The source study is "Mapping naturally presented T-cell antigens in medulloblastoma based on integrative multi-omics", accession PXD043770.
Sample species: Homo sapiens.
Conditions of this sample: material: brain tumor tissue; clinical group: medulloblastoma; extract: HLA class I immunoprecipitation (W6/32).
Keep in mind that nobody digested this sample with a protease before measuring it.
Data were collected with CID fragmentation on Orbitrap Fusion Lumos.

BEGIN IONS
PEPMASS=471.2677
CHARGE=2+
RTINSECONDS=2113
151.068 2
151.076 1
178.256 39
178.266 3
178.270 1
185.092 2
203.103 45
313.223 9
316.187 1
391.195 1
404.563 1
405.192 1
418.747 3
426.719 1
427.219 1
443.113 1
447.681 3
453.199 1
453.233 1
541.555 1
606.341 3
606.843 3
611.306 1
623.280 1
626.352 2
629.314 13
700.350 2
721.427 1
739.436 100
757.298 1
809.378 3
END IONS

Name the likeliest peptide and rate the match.
KIAPESIPS
Certainty: near certain

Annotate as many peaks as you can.
185.09 -> y2-H2O, 203.10 -> y2, 313.22 -> b3, 316.19 -> y3, 418.75 -> b8(2+), 427.22 -> PESI internal, 611.31 -> y6-H2O, 626.35 -> b6, 629.31 -> y6, 700.35 -> y7, 721.43 -> b7-H2O, 739.44 -> b7

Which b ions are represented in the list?
b3, b6, b7 and b8.

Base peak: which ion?
m/z 739.436 is due to b7, that is, the first 7 residues (KIAPESI), charge 1+.

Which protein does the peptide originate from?
Surfactant protein C (SFTPC, P11686), residues 125 to 133.